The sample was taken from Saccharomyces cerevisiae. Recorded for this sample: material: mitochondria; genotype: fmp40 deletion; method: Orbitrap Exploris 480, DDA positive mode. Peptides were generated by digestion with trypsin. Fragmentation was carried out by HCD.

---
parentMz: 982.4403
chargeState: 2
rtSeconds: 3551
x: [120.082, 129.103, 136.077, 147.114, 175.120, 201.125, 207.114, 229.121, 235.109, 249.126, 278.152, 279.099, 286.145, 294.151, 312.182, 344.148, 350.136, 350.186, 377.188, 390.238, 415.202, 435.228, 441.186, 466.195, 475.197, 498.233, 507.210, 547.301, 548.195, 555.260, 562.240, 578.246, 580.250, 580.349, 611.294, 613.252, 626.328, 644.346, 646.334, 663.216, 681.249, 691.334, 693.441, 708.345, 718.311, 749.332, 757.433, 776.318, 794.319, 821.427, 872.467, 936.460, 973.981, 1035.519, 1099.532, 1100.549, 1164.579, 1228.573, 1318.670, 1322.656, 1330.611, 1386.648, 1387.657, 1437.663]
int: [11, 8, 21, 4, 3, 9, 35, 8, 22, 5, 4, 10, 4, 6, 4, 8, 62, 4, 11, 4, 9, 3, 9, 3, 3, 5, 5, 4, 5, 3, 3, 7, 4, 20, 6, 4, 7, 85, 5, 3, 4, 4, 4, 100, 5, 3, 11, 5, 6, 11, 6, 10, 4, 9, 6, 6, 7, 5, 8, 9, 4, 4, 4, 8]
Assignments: 147.114 y1, 294.151 y2, 441.186 y3, 611.294 y5, 708.345 y6, 821.427 y7, 936.460 y8, 1099.532 y9, 1228.573 y10, 1386.648 y12, 235.109 b2, 350.136 b3, 578.246 b5, 129.103 y1-18, 377.188 y3-64, 644.346 y6-64, 757.433 y7-64, 1035.519 y9-64, 1437.663 y13-64, 718.311 b7-18, 207.114 a2, 201.125 internal DL-28, 229.121 internal DL, 279.099 internal YD, 344.148 internal DLD, 415.202 internal PGLM[Oxidation], 507.210 internal YDLD, 562.240 internal PGLM[Oxidation]M[Oxidation], 136.077 imm Y, 1387.657 y12 M+1
Rank 1: AYDLDGTEYDIPGLM[Oxidation]M[Oxidation]K
Chance of being right: 0.99
Modified residues: oxidation on M15 and oxidation on M16
Molecular formula: C85H130N18O31S2
Calculated monoisotopic mass: 1962.8591 Da
Error: +3.5 ppm
Cleavages seen: 12 of 16
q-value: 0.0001
From protein: Homocitrate dehydratase, mitochondrial (ACO2, P39533)
Protein positions: 635-651
Residues the ladder does not order: A1-Y2, L4-D5, G6-T7, G13-L14